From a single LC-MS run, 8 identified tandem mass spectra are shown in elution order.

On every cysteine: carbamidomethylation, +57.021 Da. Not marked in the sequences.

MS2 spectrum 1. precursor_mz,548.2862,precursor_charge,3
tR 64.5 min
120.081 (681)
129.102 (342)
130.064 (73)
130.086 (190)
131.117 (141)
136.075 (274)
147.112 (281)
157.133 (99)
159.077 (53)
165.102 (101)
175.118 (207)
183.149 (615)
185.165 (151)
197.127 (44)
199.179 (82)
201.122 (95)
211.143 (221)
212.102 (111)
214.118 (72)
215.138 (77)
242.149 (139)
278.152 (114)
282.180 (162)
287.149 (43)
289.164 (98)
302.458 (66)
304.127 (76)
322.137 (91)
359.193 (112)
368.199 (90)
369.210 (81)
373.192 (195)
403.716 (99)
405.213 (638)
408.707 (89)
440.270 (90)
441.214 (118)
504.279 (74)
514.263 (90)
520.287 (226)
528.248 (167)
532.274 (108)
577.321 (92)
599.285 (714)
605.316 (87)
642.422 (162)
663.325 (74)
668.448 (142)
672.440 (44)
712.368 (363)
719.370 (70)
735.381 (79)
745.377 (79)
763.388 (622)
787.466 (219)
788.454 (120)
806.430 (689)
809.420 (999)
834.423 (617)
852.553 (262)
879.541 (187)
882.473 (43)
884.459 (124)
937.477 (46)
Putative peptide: FRGPFTGAPIASYMK (secure, 99%)
Ions assigned:
| m/z | ion |
|---|---|
| 120.081 | immonium F |
| 129.102 | y_1-H2O |
| 130.086 | y_1-NH3 |
| 136.075 | immonium Y |
| 147.112 | y_1 |
| 159.077 | TG internal |
| 183.149 | PI-CO internal |
| 211.143 | PI internal |
| 278.152 | y_2 |
| 282.180 | API internal |
| 287.149 | b_2-NH3 |
| 304.127 | ASY-H2O internal |
| 322.137 | ASY internal |
| 369.210 | PIAS internal |
| 373.192 | b_7-H2O²⁺ |
| 405.213 | y_7²⁺ |
| 408.707 | b_8-H2O²⁺ |
| 441.214 | y_3 |
| 528.248 | y_4 |
| 532.274 | PIASY internal |
| 577.321 | a_5 |
| 599.285 | y_5 |
| 605.316 | b_5 |
| 712.368 | y_6 |
| 745.377 | b_7-H2O |
| 763.388 | b_7 |
| 806.430 | a_8 |
| 809.420 | y_7 |
| 834.423 | b_8 |
| 937.477 | y_9 |

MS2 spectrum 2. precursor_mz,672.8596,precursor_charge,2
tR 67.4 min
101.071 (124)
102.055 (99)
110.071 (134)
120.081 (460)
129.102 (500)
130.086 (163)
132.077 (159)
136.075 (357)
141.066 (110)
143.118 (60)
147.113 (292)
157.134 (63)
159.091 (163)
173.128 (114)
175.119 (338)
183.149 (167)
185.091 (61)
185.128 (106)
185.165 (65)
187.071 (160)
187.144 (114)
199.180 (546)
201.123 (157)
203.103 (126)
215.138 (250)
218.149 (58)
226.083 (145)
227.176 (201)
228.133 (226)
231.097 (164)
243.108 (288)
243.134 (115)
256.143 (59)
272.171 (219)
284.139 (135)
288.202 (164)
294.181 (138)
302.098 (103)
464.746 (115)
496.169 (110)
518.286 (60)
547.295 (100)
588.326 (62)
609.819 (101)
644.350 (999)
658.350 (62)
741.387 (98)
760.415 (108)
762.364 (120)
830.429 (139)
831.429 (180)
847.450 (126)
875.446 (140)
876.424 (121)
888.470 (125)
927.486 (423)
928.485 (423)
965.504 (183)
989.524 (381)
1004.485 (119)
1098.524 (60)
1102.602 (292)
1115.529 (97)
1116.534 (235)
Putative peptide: NQLTQELETLR (secure, 99%)
Ions assigned:
| m/z | ion |
|---|---|
| 101.071 | immonium Q |
| 102.055 | immonium E |
| 175.119 | y_1 |
| 226.083 | b_2-NH3 |
| 243.108 | b_2 |
| 288.202 | y_2 |
| 518.286 | y_4 |
| 760.415 | y_6 |
| 888.470 | y_7 |
| 989.524 | y_8 |
| 1102.602 | y_9 |

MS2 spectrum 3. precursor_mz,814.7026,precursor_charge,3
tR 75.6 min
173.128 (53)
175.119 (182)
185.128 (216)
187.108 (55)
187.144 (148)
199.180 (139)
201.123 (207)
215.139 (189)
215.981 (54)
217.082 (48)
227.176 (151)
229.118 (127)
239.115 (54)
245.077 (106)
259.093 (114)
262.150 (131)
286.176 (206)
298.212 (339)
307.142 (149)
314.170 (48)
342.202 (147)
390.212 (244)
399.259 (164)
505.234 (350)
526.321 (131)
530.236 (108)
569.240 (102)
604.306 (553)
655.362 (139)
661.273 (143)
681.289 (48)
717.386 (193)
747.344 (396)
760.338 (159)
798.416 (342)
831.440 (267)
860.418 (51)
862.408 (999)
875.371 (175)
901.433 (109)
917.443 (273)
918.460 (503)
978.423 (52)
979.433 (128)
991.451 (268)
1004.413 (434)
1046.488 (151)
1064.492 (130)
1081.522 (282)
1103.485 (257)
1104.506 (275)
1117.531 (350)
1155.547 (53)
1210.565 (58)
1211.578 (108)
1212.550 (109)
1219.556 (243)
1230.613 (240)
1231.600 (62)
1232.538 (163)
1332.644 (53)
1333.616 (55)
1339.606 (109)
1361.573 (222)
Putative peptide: THYQMVDEVEEYSNLVDQSR (secure, 99%)
Ions assigned:
| m/z | ion |
|---|---|
| 175.119 | y_1 |
| 201.123 | EV-CO internal |
| 217.082 | DE-CO internal |
| 229.118 | EV internal |
| 239.115 | b_2 |
| 245.077 | DE internal |
| 259.093 | EE internal |
| 262.150 | y_2 |
| 390.212 | y_3 |
| 505.234 | y_4 |
| 530.236 | b_4 |
| 604.306 | y_5 |
| 661.273 | b_5 |
| 681.289 | b_11²⁺ |
| 717.386 | y_6 |
| 760.338 | b_6 |
| 831.440 | y_7 |
| 875.371 | b_7 |
| 901.433 | y_8-NH3 |
| 918.460 | y_8 |
| 1004.413 | b_8 |
| 1064.492 | y_9-NH3 |
| 1081.522 | y_9 |
| 1103.485 | b_9 |
| 1210.565 | y_10 |
| 1232.538 | b_10 |
| 1339.606 | y_11 |
| 1361.573 | b_11 |
Probably co-isolated: AILLDLEPGTM(ox)DAVR (2+, m/z 815.43): b_2 185.128, b_3 298.212, b_5 526.321, y_8 862.408, y_9 991.451, y_11 1219.556, y_12 1332.644

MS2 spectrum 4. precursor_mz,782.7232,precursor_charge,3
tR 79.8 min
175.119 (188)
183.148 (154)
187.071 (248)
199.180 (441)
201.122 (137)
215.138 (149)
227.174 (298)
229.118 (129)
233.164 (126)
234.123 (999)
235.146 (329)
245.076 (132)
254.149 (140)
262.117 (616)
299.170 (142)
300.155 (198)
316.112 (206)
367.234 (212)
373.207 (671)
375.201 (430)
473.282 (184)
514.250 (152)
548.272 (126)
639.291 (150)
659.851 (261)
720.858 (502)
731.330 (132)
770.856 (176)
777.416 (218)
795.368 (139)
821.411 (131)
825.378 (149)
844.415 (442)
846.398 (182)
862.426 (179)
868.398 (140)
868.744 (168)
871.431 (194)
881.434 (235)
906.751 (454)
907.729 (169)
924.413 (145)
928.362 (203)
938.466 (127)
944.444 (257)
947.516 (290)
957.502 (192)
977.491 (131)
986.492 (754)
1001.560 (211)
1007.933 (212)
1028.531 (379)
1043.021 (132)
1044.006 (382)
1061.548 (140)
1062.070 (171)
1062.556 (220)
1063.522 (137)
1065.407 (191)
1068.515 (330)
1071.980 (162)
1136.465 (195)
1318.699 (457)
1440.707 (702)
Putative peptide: NFITETSLPGSHSIFNLDPEK (probable, 90%)
Ions assigned:
| m/z | ion |
|---|---|
| 234.123 | a_2 |
| 262.117 | b_2 |
| 373.207 | y_3 |
| 375.201 | b_3 |
| 720.858 | y_13²⁺ |
| 844.415 | y_7-H2O |
| 862.426 | y_7 |
| 871.431 | y_16²⁺ |
| 957.502 | y_8-H2O |
| 986.492 | y_18²⁺ |
| 1043.021 | y_19²⁺ |
| 1062.556 | y_9 |
| 1440.707 | y_13 |

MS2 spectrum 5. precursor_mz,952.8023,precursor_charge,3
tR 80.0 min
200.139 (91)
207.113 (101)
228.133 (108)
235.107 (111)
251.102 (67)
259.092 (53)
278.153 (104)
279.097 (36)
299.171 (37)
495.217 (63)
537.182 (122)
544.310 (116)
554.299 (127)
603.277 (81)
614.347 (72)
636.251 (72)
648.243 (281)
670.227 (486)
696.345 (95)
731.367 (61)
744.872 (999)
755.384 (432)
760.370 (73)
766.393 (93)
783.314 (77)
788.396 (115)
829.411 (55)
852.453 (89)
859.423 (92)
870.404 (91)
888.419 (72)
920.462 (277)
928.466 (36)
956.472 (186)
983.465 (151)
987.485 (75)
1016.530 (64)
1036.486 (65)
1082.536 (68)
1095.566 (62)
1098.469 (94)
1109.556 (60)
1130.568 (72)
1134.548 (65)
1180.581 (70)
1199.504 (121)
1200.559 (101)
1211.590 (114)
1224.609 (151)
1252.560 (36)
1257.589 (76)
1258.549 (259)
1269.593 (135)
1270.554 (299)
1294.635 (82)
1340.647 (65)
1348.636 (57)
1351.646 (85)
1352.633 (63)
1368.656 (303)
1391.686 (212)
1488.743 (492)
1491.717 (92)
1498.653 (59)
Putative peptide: YAFGAAGKPEYNVPPNADVEFIVEMK (probable, 90%)
Ions assigned:
| m/z | ion |
|---|---|
| 207.113 | a_2 |
| 235.107 | b_2 |
| 278.153 | y_2 |
| 495.217 | PPNAD internal |
| 603.277 | PEYNV internal |
| 696.345 | y_12²⁺ |
| 744.872 | y_13²⁺ |
| 766.393 | b_8 |
| 1109.556 | y_9 |
| 1180.581 | y_10 |
| 1252.560 | b_12-NH3 |
| 1269.593 | b_12 |
| 1294.635 | y_11 |
| 1351.646 | b_13-NH3 |
| 1368.656 | b_13 |
| 1391.686 | y_12 |
| 1488.743 | y_13 |

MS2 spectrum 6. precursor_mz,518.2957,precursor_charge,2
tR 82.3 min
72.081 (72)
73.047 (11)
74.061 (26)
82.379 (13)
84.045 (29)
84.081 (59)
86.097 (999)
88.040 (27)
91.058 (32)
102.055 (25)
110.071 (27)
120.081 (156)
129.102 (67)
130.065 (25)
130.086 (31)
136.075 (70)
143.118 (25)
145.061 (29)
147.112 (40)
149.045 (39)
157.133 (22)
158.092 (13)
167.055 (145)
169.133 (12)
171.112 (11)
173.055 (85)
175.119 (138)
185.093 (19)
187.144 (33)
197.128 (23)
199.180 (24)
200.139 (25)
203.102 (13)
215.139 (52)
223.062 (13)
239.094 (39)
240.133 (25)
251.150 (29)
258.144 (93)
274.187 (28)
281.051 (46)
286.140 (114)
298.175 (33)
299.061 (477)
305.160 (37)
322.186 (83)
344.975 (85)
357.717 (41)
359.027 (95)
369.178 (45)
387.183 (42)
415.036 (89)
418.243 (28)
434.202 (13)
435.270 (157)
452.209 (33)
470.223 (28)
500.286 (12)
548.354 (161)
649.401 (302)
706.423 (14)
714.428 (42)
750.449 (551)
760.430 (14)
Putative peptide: DGLTTILFR (secure, 99%)
Ions assigned:
| m/z | ion |
|---|---|
| 74.061 | immonium T |
| 86.097 | immonium L/I |
| 88.040 | a_1 |
| 120.081 | immonium F |
| 143.118 | GL-CO internal |
| 145.061 | a_2 |
| 158.092 | y_1-NH3 |
| 171.112 | GL internal |
| 173.055 | b_2 |
| 175.119 | y_1 |
| 185.093 | TT-H2O internal |
| 187.144 | LT-CO internal |
| 197.128 | LT-H2O internal |
| 203.102 | TT internal |
| 215.139 | LT internal |
| 258.144 | a_3 |
| 286.140 | b_3 |
| 305.160 | y_2-NH3 |
| 322.186 | y_2 |
| 369.178 | b_4-H2O |
| 387.183 | b_4 |
| 418.243 | y_3-NH3 |
| 435.270 | y_3 |
| 470.223 | b_5-H2O |
| 548.354 | y_4 |
| 649.401 | y_5 |
| 750.449 | y_6 |

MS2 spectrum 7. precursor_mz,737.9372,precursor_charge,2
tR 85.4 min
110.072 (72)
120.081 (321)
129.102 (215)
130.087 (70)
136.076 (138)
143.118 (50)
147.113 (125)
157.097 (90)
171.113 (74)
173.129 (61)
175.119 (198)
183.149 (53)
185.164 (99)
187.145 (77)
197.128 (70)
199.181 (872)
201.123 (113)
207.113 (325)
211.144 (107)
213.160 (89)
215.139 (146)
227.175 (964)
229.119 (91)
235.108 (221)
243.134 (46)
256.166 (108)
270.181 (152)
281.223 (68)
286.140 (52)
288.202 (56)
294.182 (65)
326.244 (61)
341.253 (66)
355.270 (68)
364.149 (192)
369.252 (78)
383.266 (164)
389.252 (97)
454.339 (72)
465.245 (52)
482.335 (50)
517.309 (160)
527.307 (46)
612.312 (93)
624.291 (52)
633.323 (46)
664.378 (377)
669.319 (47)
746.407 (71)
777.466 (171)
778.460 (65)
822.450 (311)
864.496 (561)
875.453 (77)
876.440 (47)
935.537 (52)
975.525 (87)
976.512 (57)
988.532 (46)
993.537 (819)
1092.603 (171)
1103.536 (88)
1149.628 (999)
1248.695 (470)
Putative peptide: LLVGVESLFQTIR (secure, 99%)
Ions assigned:
| m/z | ion |
|---|---|
| 120.081 | immonium F |
| 129.102 | VG-CO internal |
| 157.097 | VG internal |
| 173.129 | SL-CO internal |
| 175.119 | y_1 |
| 185.164 | LV-CO internal |
| 187.145 | TI-CO internal |
| 197.128 | TI-H2O internal |
| 199.181 | a_2 |
| 201.123 | SL internal |
| 213.160 | LV internal |
| 215.139 | TI internal |
| 227.175 | b_2 |
| 229.119 | VE internal |
| 256.166 | VGV internal |
| 270.181 | LVG internal |
| 286.140 | GVE internal |
| 288.202 | y_2 |
| 326.244 | b_3 |
| 355.270 | a_4 |
| 369.252 | LVGV internal |
| 383.266 | b_4 |
| 389.252 | y_3 |
| 454.339 | a_5 |
| 482.335 | b_5 |
| 517.309 | y_4 |
| 664.378 | y_5 |
| 777.466 | y_6 |
| 864.496 | y_7 |
| 975.525 | y_8-H2O |
| 976.512 | y_8-NH3 |
| 993.537 | y_8 |
| 1092.603 | y_9 |
| 1149.628 | y_10 |
| 1248.695 | y_11 |

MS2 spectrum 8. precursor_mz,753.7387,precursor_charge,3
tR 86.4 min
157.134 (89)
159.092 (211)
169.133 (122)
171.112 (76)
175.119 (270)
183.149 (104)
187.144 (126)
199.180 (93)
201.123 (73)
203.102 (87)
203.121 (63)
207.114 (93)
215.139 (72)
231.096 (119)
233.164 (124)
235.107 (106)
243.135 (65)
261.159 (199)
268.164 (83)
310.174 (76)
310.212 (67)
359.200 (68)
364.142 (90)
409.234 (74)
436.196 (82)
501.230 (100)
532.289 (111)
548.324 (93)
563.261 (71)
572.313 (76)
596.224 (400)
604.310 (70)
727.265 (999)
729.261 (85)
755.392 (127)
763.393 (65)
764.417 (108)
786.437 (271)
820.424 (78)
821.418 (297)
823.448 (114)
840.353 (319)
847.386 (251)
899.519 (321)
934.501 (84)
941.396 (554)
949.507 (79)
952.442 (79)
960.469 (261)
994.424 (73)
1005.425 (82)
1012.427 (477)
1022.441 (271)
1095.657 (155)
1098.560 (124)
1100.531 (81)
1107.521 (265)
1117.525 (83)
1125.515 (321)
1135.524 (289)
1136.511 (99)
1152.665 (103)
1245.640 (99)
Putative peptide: DKIMTEEIFGPVLTIYVYK (probable, 90%)
Ions assigned:
| m/z | ion |
|---|---|
| 310.174 | y_2 |
| 548.324 | y_9²⁺ |
| 572.313 | y_4 |
| 786.437 | y_6 |
| 847.386 | b_7 |
| 899.519 | y_7 |
| 960.469 | b_8 |
| 1095.657 | y_9 |
| 1107.521 | b_9 |
| 1152.665 | y_10 |

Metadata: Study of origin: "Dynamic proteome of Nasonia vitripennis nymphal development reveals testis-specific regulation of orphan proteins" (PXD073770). Organism of origin: Nasonia vitripennis. The proteins were cleaved with trypsin. Mass spectrometer: Q Exactive HF.